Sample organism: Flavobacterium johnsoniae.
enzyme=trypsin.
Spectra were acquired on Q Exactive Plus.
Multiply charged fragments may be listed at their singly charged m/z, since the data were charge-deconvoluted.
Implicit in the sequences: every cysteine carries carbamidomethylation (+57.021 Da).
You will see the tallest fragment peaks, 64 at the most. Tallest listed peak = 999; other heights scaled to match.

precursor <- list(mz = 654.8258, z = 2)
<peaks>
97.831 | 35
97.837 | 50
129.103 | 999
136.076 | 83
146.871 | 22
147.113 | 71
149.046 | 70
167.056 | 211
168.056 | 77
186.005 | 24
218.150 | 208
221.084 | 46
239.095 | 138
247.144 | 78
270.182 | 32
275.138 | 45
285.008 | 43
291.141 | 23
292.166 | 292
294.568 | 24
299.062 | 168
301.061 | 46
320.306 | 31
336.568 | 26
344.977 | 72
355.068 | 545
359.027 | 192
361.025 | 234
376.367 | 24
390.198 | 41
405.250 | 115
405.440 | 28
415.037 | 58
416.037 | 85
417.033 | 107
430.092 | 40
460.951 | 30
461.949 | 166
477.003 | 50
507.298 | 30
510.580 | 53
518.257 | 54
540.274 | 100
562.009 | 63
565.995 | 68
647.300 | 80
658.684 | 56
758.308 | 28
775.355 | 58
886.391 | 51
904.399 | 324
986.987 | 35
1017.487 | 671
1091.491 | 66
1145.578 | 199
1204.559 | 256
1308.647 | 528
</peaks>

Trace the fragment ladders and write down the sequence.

At charge 2+, a precursor m/z of 654.8258 gives a neutral mass of 1307.637 Da.

From the C-terminus, the y series, with water plus one proton (19.018) as its origin:
y1 147.113: +128.095 = K
y2 218.150: +71.037 = A
y4 390.198: +172.048 = a gap (could be D + G, in either order)
y5 518.257: +128.059 = Q
y6 647.300: +129.043 = E
y7 775.355: +128.055 = Q
y8 904.399: +129.044 = E
y9 1017.487: +113.088 = L/I
y10 1145.578: +128.091 = K
Gap from the last y ion to MH+: 163.07 = Y

From the N-terminus, the b series, with one proton (1.007) as its origin:
b2 292.166: +291.159 = a gap (could be K + Y, in either order)
b3 405.250: +113.084 = L/I
b(n) 1091.491: +686.241 = an unread stretch
Mass difference, last b ion to MH+ minus H2O: 199.14 = a gap (could be A + K, in either order)

These steps get as far as YKLEQEQ<gap 172.048>AK, leaving the gaps open. L is written for L/I.

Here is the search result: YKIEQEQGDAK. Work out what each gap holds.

GD accounts for the 172.048 gap (calc. 172.048).
The peptide's calculated mass is 1307.636 Da.

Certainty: confident, 99%
Peak identities: 129.10 [y1-H2O], 1017.49 [y9], 1308.65 [p], 904.40 [y8], 292.17 [b2], 218.15 [y2], 1145.58 [y10], 405.25 [b3], 136.08 [immonium Y], 647.30 [y6], 147.11 [y1], 1091.49 [b9], 775.36 [y7], 518.26 [y5], 886.39 [y8-H2O], 275.14 [b2-NH3], 390.20 [y4]